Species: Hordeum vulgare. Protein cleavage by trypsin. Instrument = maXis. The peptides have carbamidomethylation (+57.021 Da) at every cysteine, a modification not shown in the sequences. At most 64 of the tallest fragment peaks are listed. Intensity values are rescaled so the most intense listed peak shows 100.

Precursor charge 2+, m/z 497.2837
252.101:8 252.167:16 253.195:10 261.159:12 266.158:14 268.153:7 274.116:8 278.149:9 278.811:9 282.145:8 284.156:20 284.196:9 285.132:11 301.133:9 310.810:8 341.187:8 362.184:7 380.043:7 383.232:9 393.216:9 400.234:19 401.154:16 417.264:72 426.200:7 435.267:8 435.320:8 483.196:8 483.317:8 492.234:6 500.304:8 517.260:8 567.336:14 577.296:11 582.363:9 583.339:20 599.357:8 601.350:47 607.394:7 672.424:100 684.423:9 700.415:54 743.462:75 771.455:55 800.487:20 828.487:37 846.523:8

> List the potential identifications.
1. FLRPSVAGF, probability 99%

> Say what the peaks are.
m/z 261.159: b2
m/z 393.216: y4
m/z 400.234: b3-NH3
m/z 417.264: b3
m/z 577.296: y6
m/z 583.339: b5-H2O
m/z 601.350: b5
m/z 672.424: a6
m/z 700.415: b6
m/z 743.462: a7
m/z 771.455: b7
m/z 800.487: a8
m/z 828.487: b8